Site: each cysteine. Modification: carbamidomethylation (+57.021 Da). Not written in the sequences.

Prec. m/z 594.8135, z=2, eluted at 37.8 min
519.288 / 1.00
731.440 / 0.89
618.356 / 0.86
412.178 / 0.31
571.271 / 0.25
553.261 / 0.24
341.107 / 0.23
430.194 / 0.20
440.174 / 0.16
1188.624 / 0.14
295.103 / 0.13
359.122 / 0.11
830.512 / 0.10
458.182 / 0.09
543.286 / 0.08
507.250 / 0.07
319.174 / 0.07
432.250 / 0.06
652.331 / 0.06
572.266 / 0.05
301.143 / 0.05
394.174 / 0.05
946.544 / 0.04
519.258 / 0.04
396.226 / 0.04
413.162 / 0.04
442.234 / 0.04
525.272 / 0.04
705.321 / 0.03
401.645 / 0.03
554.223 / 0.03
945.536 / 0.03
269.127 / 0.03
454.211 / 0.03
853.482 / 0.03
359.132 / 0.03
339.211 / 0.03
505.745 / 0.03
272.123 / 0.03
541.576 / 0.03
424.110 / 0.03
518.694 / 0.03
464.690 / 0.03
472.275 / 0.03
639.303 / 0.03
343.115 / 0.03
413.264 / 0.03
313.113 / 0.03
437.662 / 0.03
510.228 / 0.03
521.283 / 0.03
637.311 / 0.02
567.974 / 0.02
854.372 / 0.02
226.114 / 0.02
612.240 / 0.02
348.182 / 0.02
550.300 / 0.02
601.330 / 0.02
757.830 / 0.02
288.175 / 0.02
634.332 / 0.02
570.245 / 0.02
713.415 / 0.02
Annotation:
y(4) 519.29
y(5) 618.36
y(6) 731.44
b(5) 571.27
y(5)-NH3 601.33
b(4)-H2O 440.17
b(5)-H2O 553.26
b(6)-H2O 652.33
prec 1188.62
Candidate sequences:
* NLDDLVEKSR, fairly high, 90%
Modified residues: none
Share of listed intensity explained: 57%
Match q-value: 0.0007
Source protein: Colicin V production protein CvpA (CCNA_01731, A0A0H3CA62)
Protein's organism: Caulobacter vibrioides
Neutral mass: 1187.612 Da
Stretches of unproven order: N1-D4, E7-R10

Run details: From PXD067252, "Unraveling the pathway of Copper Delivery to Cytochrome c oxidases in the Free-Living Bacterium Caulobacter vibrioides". Sample organism: Caulobacter vibrioides NA1000. Experimental condition: strain: NA1000; material: whole cells. The proteins were cleaved with trypsin. Measurements were performed with timsTOF Pro as the instrument.